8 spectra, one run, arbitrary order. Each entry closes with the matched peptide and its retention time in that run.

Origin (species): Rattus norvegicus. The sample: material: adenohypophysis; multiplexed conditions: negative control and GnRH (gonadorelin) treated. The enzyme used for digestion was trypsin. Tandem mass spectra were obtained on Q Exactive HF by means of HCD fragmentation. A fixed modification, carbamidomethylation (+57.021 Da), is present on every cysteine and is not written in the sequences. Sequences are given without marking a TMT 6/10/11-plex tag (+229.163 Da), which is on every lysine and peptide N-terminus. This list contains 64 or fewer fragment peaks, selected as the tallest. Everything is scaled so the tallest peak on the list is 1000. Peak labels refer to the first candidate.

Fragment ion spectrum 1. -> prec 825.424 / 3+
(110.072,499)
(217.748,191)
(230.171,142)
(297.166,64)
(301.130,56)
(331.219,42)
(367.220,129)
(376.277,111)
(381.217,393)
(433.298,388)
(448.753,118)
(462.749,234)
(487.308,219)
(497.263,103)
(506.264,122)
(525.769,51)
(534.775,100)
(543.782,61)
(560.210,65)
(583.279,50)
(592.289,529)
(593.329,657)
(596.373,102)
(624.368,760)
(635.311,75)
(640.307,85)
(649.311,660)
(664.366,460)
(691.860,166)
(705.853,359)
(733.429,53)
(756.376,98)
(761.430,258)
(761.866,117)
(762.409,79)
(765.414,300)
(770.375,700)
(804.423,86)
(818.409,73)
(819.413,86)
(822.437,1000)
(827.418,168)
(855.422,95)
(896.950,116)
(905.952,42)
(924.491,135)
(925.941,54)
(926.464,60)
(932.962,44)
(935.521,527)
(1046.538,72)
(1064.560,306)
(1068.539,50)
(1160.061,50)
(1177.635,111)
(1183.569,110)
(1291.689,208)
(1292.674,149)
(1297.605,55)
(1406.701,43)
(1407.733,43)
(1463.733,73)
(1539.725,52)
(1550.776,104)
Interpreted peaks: 376.28 = y1, 433.30 = y2, 593.33 = y3, 297.17 = y3++, 664.37 = y4, 765.41 = y5, 822.44 = y6, 935.52 = y7, 1064.56 = y8, 1177.64 = y9, 1291.69 = y10, 1463.73 = y12, 1550.78 = y13, 925.94 = y15++, 331.22 = b1, 487.31 = b3, 624.37 = b4, 761.43 = b5, 381.22 = b5++, 924.49 = b6, 462.75 = b6++, 506.26 = b7++, 1068.54 = b8, 534.78 = b8++, 1183.57 = b9, 592.29 = b9++, 1297.61 = b10, 649.31 = b10++, 705.85 = b11++, 770.38 = b12++, 855.42 = b14++, 905.95 = b15++, 804.42 = y6-H2O, 497.26 = b7-H2O++, 525.77 = b8-H2O++, 583.28 = b9-H2O++, 640.31 = b10-H2O++, 761.87 = b12-NH3++, 818.41 = b13-NH3++, 896.95 = b15-H2O++, 932.96 = b16-NH3++, 596.37 = a4, 733.43 = a5, 819.41 = precursor-H2O+++, 301.13 = internal-HY, 110.07 = Imm-H, 230.17 = intact tag
Rank 1: TGVHHYSGN(+0.98)NIELGTACGK
Estimated probability: 0.99
tR = 24.8 min

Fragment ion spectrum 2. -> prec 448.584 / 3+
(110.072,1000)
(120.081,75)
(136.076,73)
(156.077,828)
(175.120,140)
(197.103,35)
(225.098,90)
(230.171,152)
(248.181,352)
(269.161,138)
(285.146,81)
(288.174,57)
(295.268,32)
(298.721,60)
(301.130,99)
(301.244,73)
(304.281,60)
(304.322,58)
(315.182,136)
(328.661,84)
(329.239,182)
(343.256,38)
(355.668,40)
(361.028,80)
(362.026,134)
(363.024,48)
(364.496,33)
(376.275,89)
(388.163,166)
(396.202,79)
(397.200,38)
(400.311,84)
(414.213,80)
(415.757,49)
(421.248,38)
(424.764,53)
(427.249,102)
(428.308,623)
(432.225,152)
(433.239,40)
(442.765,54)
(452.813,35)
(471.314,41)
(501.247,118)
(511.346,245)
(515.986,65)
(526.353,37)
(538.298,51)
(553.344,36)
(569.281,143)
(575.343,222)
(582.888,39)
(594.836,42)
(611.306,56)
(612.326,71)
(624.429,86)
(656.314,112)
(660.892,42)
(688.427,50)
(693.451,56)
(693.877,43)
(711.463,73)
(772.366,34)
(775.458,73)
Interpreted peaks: 156.08 = y1, 269.16 = y2, 432.23 = y3, 569.28 = y4, 285.15 = y4++, 656.31 = y5, 328.66 = y5++, 329.24 = b1, 428.31 = b2, 575.34 = b3, 688.43 = b4, 775.46 = b5, 538.30 = b7++, 594.84 = b8++, 414.21 = y3-H2O, 511.35 = b3-CH4SO, 624.43 = b4-CH4SO, 711.46 = b5-CH4SO, 301.24 = a1, 400.31 = a2, 427.25 = precursor-CH4SO+++, 197.10 = internal-SH-CO, 225.10 = internal-SH, 301.13 = internal-HY, 388.16 = internal-SHY, 501.25 = internal-LSHY, 110.07 = Imm-H, 136.08 = Imm-Y, 230.17 = intact tag
Rank 1: VVM(+15.99)LSHYIH
Estimated probability: 0.99
tR = 35.1 min

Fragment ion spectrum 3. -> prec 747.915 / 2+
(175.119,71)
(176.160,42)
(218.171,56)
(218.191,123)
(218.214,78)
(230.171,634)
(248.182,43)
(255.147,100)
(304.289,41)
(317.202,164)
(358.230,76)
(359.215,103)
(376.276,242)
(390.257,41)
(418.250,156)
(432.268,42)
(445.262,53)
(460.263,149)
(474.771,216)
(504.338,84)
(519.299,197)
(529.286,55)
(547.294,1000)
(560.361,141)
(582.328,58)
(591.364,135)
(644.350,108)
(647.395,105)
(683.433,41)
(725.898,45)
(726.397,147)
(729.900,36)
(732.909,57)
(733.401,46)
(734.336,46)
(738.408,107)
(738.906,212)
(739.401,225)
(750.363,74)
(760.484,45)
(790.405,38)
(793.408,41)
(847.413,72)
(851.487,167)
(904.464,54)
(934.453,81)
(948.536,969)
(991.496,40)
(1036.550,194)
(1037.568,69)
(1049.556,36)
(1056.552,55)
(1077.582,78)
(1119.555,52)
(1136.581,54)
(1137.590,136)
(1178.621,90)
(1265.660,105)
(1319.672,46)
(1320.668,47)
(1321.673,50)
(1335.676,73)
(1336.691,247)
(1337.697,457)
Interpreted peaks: 376.28 = y1, 504.34 = y2, 591.36 = y3, 851.49 = y5, 948.54 = y6, 474.77 = y6++, 1077.58 = y7, 1178.62 = y8, 317.20 = b1, 418.25 = b2, 547.29 = b3, 644.35 = b4, 904.46 = b6, 991.50 = b7, 1119.56 = b8, 529.29 = b3-H2O, 390.26 = a2, 519.30 = a3, 738.91 = precursor-H2O++, 739.40 = precursor-NH3++, 230.17 = intact tag
Rank 1: STEPPYSQK
Estimated probability: 0.99
tR = 20.6 min

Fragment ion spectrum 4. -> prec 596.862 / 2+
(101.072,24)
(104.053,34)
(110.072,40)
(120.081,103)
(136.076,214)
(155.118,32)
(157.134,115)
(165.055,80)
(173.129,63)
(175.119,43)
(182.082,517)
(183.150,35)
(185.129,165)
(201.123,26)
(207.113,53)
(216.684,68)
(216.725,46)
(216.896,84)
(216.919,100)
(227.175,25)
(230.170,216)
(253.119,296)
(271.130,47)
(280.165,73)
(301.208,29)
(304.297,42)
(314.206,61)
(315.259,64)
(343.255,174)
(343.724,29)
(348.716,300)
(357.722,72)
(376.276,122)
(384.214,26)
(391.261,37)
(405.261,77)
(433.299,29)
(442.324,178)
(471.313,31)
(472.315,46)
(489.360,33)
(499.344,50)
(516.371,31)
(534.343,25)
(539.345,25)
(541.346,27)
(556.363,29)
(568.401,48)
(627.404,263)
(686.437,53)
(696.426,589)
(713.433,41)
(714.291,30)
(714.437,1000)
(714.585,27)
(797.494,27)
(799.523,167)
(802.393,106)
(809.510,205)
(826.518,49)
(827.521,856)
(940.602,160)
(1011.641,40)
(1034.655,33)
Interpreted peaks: 182.08 = y1, 253.12 = y2, 343.26 = b1, 442.32 = b2, 499.34 = b3, 627.40 = b4, 714.44 = b5, 827.52 = b6, 940.60 = b7, 1011.64 = b8, 696.43 = b5-H2O, 809.51 = b6-H2O, 315.26 = a1, 686.44 = a5, 799.52 = a6, 157.13 = internal-IA-CO, 173.13 = internal-SI-CO, 185.13 = internal-IA, 201.12 = internal-SI, 227.18 = internal-II, 314.21 = internal-SII, 101.07 = Imm-Q, 136.08 = Imm-Y, 230.17 = intact tag
Rank 1: LVGQSIIAY
Estimated probability: 0.99
tR = 48.7 min

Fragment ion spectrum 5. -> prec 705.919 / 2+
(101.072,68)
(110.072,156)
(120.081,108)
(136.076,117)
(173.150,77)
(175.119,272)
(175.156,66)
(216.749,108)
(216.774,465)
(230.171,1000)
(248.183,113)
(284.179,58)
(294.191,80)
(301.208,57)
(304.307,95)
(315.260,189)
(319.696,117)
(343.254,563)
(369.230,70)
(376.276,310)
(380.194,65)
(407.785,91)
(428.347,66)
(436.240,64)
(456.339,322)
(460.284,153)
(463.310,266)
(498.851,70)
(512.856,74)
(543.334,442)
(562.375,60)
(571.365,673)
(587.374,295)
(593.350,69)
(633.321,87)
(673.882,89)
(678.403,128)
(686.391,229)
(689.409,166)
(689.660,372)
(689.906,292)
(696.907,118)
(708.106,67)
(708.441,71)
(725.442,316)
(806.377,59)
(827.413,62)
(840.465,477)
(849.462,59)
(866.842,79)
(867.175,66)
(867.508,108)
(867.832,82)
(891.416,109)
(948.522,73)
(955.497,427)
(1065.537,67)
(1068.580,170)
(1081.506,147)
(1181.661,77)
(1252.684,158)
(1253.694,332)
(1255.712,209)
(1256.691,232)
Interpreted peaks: 376.28 = y1, 463.31 = y2, 562.38 = y3, 725.44 = y4, 840.47 = y5, 955.50 = y6, 1068.58 = y7, 343.25 = b1, 456.34 = b2, 571.37 = b3, 686.39 = b4, 849.46 = b5, 948.52 = b6, 315.26 = a1, 428.35 = a2, 696.91 = precursor-H2O++, 136.08 = Imm-Y, 230.17 = intact tag
Rank 1: LIN(+0.98)DYVSK
Estimated probability: 0.99
tR = 40.0 min

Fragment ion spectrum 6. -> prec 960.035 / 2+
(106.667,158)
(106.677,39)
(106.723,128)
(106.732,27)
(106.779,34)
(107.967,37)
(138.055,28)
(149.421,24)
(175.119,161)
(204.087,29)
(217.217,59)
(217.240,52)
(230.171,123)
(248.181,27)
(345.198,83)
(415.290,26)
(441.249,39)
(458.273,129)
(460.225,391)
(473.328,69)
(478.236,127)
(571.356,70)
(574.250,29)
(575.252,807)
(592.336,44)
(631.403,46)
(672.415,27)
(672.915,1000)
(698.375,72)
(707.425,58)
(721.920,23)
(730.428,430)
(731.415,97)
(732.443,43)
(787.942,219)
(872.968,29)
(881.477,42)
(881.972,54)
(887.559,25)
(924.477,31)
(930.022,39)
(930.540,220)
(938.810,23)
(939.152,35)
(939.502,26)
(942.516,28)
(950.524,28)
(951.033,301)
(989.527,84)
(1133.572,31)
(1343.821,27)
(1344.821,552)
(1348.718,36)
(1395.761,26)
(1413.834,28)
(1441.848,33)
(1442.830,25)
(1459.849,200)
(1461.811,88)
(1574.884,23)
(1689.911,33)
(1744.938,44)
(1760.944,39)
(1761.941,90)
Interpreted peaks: 175.12 = y1, 458.27 = y4, 571.36 = y5, 930.54 = y8, 1344.82 = y10, 672.92 = y10++, 1459.85 = y11, 730.43 = y11++, 1574.88 = y12, 787.94 = y12++, 345.20 = b1, 460.23 = b2, 575.25 = b3, 989.53 = b5, 1348.72 = b8, 1461.81 = b9, 441.25 = y4-NH3, 1441.85 = y11-H2O, 1442.83 = y11-NH3, 721.92 = y11-NH3++, 951.03 = precursor-H2O++, 415.29 = internal-GK, 230.17 = intact tag
Rank 1: DDN(+0.98)GKPYVLPSVR
Estimated probability: 0.99
tR = 35.3 min

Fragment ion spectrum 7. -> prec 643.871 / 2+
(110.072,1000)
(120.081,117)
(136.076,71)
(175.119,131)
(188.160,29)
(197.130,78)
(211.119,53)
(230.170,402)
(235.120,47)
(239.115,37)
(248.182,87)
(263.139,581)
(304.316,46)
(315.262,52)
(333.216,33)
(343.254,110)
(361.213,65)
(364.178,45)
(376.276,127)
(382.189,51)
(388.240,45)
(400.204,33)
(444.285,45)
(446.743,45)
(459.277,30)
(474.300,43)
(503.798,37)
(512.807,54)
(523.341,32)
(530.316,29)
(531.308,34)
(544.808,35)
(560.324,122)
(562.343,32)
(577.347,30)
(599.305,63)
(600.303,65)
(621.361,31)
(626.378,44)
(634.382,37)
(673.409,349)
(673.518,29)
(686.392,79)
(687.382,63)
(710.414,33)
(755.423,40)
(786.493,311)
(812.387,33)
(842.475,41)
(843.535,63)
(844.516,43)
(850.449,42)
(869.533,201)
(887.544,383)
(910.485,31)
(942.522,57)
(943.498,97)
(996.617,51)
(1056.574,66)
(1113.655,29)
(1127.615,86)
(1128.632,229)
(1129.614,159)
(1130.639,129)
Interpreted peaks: 263.14 = y2, 388.24 = b2, 459.28 = b3, 560.32 = b4, 673.41 = b5, 786.49 = b6, 887.54 = b7, 512.81 = b8++, 382.19 = y3-H2O, 869.53 = b7-H2O, 503.80 = b8-H2O++, 211.12 = internal-TH-CO, 235.12 = internal-HP, 239.12 = internal-TH, 110.07 = Imm-H, 120.08 = Imm-F, 230.17 = intact tag
Rank 1: SAATLITHPF
Estimated probability: 0.99
tR = 43.9 min

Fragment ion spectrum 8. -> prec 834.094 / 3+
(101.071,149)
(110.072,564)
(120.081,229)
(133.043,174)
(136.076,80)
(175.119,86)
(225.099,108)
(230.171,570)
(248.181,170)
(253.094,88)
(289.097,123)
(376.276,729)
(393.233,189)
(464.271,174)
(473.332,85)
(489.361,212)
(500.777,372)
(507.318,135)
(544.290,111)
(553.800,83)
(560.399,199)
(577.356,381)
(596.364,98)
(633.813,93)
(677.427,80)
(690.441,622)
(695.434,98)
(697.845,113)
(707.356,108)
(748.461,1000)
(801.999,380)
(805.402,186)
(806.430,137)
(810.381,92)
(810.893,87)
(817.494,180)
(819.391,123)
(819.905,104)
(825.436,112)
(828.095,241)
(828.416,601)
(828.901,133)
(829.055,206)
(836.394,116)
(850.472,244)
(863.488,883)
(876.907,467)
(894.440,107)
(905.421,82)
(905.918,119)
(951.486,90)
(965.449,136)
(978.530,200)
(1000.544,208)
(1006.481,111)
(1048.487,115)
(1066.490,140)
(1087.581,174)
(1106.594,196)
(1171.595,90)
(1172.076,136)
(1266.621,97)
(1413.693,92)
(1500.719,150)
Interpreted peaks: 376.28 = y1, 489.36 = y2, 560.40 = y3, 748.46 = y5, 863.49 = y6, 1000.54 = y7, 500.78 = y7++, 1087.58 = y8, 544.29 = y8++, 697.85 = y10++, 905.92 = y13++, 393.23 = b1, 464.27 = b2, 577.36 = b3, 690.44 = b4, 850.47 = b5, 978.53 = b6, 1106.59 = b7, 1266.62 = b8, 1413.69 = b9, 1500.72 = b10, 819.39 = b11++, 876.91 = b12++, 905.42 = b13++, 810.38 = b11-H2O++, 828.10 = precursor-H2O+++, 828.42 = precursor-NH3+++, 225.10 = internal-SH, 253.09 = internal-HN(+0.98), 289.10 = internal-CQ, 101.07 = Imm-Q, 110.07 = Imm-H, 120.08 = Imm-F, 133.04 = Imm-C(cam), 136.08 = Imm-Y, 230.17 = intact tag
Rank 1: YALICQQCFSHN(+0.98)GMALK
Estimated probability: 0.99
tR = 45.3 min